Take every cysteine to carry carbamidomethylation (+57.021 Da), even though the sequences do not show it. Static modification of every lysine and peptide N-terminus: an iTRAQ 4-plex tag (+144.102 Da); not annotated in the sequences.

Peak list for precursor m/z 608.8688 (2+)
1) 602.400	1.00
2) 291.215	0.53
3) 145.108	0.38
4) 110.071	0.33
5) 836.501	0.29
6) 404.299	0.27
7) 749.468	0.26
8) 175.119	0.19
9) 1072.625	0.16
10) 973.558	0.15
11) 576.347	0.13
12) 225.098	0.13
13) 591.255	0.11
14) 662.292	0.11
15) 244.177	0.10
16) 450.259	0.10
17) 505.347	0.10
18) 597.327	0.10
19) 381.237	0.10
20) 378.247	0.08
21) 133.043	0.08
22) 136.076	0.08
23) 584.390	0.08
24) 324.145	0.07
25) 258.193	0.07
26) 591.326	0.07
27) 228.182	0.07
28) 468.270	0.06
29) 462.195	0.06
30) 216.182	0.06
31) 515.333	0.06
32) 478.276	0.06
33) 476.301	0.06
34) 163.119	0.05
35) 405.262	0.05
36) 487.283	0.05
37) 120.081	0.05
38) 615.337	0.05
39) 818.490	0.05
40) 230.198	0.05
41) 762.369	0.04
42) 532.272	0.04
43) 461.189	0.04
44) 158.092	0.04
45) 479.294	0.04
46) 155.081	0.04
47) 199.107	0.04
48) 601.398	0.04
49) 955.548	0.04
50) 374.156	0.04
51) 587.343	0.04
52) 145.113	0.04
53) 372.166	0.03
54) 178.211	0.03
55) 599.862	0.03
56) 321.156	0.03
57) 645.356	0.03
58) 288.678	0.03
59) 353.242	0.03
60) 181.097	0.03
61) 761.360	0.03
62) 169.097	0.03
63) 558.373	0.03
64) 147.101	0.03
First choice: VHSFPTLK (0.99)
PTMs: only the fixed ones | Monoisotopic mass: 1215.7219 Da | Mass error: +0.9 ppm | From protein: Protein disulfide-isomerase (P4hb, P09103)
Peak annotations: 110.07 [Imm-H]; 120.08 [Imm-F]; 145.11 [whole tag]; 181.10 [int. PT-H2O]; 199.11 [int. PT]; 216.18 [a1+]; 225.10 [int. HS]; 244.18 [b1+]; 291.22 [y1+]; 353.24 [a2+]; 372.17 [int. HSF]; 381.24 [b2+]; 404.30 [y2+]; 450.26 [b3-H2O+]; 468.27 [b3+]; 478.28 [y7-H2O++]; 487.28 [y7++]; 505.35 [y3+]; 584.39 [y4-H2O+]; 587.34 [a4+]; 597.33 [b4-H2O+]; 599.86 [precursor-H2O++]; 602.40 [y4+]; 615.34 [b4+]; 749.47 [y5+]; 818.49 [y6-H2O+]; 836.50 [y6+]; 955.55 [y7-H2O+]; 973.56 [y7+]

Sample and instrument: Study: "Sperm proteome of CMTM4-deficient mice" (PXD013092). organism=Mus musculus. Sample details: material: sperm; itraq mix: Cmtm4 knockout and wild type. Digestion: trypsin. Data acquired on Q Exactive.